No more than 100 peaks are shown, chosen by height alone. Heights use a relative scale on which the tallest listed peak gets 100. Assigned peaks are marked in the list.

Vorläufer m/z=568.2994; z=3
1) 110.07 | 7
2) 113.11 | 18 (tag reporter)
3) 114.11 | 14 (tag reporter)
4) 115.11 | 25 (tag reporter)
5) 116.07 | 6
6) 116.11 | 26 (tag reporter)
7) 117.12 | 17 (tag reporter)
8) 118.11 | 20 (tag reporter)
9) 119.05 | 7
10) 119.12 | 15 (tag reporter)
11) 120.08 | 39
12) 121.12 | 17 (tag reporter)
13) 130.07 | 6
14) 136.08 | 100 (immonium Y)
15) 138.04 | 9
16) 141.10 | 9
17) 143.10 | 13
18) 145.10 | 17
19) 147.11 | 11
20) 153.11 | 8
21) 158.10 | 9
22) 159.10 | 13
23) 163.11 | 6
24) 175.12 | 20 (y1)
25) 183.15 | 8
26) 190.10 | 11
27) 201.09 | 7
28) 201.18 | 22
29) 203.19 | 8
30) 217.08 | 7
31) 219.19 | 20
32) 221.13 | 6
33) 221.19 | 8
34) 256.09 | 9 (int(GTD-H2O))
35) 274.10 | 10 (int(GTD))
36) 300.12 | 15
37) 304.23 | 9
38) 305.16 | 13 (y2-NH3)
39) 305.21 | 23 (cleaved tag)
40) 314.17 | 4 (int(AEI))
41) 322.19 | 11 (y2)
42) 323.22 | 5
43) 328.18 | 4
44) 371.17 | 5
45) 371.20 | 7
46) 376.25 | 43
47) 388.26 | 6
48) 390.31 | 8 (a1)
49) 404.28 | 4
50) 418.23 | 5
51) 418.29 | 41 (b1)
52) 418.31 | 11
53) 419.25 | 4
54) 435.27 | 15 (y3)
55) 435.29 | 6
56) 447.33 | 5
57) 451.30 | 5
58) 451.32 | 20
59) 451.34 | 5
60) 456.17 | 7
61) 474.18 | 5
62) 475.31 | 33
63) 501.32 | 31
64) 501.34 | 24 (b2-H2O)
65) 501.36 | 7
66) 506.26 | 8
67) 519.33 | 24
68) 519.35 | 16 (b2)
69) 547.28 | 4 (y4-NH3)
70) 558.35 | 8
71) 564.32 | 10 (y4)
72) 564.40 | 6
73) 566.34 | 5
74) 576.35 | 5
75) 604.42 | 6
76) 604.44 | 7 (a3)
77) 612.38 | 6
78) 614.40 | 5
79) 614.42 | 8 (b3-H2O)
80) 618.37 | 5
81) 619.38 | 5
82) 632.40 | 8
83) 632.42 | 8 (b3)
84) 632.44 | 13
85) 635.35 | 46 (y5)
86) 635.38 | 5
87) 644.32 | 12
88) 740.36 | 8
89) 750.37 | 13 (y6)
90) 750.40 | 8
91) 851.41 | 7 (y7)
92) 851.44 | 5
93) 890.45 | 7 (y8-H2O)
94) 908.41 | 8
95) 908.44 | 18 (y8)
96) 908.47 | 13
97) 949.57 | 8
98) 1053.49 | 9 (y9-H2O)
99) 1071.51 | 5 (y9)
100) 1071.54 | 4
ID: [iTRAQ8plex]-ITLYGTDAEIFR - almost certain
Modifications: an iTRAQ 8-plex tag on the N-terminus
Formula: C71[13C]7H123N18[15N]O23
Calculated mass: 1701.9244 Da
Cleavages seen: 11 of 11
Taxon: Arachis hypogaea

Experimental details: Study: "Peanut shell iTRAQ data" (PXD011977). Organism(s): Arachis hypogaea. Conditions of this sample: run type: fraction series; material: shell; extract: high-pH reversed-phase peptide fraction; itraq channels: mixed treatment conditions. The protease used was trypsin. Instrument = TripleTOF 5600.